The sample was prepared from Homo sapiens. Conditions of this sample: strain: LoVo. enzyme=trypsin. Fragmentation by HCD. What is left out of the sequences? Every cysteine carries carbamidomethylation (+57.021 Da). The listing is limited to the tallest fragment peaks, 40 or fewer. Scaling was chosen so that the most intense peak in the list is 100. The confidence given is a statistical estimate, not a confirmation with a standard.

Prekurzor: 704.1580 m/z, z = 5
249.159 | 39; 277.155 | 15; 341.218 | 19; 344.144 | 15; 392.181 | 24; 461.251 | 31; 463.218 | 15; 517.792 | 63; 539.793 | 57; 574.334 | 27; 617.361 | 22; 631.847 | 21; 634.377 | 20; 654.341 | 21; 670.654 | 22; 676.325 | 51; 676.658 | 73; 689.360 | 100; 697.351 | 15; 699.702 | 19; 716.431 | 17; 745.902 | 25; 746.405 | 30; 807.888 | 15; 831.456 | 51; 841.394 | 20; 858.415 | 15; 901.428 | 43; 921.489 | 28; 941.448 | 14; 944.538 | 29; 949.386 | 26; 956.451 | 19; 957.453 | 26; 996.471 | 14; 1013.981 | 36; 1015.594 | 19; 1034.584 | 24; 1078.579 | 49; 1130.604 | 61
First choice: KPGYHAPVALLN[+0.9840]DIPQSTEQYDPFAEHRPPK
Confidence: fairly high
Lower-ranked matches: none
Chemical formula: C160H238N42O48
Monoisotopic mass: 3515.7474 Da
Matched intensity: 61%
Protein: Splicing factor 3B subunit 1 (SF3B1, O75533)
Taxon: Homo sapiens
Explained peaks: 341.218 is y3, 344.144 is int(LN[+0.9840]D), 461.251 is b9++, 517.792 is b10++, 539.793 is y9++, 574.334 is b11++, 631.847 is b12++, 634.377 is y5, 654.341 is b6, 676.325 is y17+++, 676.658 is y17+++ isotope, 689.360 is b13++, 745.902 is b14++, 746.405 is b14++ isotope, 901.428 is y15++, 921.489 is b9, 956.451 is y16-H2O++, 1013.981 is y17++, 1034.584 is b10, 1078.579 is y9